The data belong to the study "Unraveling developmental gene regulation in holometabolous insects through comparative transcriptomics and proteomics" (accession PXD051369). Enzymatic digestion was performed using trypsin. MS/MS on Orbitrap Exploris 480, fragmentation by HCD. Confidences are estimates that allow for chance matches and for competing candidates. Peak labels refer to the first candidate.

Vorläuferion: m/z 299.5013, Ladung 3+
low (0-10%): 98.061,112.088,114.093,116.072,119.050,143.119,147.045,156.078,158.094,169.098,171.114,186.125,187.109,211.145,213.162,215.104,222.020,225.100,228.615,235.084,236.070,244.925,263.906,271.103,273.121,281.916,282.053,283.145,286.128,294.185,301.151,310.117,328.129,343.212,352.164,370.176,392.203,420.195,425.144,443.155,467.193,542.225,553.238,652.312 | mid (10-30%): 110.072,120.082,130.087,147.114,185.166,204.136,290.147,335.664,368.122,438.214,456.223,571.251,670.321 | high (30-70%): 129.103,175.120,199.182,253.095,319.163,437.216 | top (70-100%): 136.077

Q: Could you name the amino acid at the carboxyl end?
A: It is lysine (K).

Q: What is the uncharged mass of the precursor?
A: From (m/z − 1.00728) × 3 we get 895.482 Da.

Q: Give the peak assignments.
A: [(110.072, "imm(H)"), (129.103, "y1-H2O"), (130.087, "y1-NH3"), (147.114, "y1"), (186.125, "y2-H2O"), (187.109, "y2-NH3"), (199.182, "a2"), (204.136, "y2"), (228.615, "y4(2+)"), (286.128, "y5(2+)"), (301.151, "y3-H2O"), (310.117, "internal HN[+0.9840]G"), (319.163, "y3"), (335.664, "y6(2+)"), (352.164, "internal VDH"), (368.122, "internal DHN[+0.9840]"), (392.203, "y7(2+)"), (425.144, "internal DHN[+0.9840]G"), (438.214, "y4-H2O"), (456.223, "y4"), (467.193, "internal VDHN[+0.9840]"), (553.238, "y5-H2O"), (571.251, "y5"), (652.312, "y6-H2O"), (670.321, "y6")]

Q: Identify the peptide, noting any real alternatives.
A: LIVDHN[+0.9840]GK
Assignment confidence: 99%

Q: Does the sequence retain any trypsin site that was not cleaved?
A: There are none.